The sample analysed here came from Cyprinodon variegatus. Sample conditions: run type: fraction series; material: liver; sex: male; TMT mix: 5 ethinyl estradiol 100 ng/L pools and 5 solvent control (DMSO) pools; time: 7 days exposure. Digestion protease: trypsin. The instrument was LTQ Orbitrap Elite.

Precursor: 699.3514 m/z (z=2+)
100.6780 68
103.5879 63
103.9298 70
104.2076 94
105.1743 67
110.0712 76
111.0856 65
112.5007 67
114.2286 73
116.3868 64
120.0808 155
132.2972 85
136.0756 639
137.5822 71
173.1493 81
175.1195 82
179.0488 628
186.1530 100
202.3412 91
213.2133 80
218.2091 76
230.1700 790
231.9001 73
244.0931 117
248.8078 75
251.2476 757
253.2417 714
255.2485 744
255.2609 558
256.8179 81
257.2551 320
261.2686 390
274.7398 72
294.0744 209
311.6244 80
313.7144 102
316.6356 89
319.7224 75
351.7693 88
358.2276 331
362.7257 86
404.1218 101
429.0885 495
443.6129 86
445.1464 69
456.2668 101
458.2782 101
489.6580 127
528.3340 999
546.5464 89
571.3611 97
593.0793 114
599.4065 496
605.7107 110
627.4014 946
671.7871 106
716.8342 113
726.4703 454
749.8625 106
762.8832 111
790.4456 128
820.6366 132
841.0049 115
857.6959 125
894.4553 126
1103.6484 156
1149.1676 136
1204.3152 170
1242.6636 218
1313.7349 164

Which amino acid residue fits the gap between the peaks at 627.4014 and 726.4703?
The residue mass of valine (V) is 99.0684, which matches the gap of 99.0689.

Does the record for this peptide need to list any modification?
Modified: yes (a TMT 6/10/11-plex tag on the N-terminus and carbamidomethylation on C10).

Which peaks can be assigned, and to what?
y1 +C[Carbamidomethyl]	179.05
y2 +D	294.07
b1 +[TMT6plex]-Q	358.23
b3 +LG	528.33
b4 +V	627.40
b5 +V	726.47
y3-18	404.12
a4	599.41
Imm-Y	136.08
whole tag	230.17

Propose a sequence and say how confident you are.
[TMT6plex]-QLGVVYSQDC[Carbamidomethyl], probability 0.99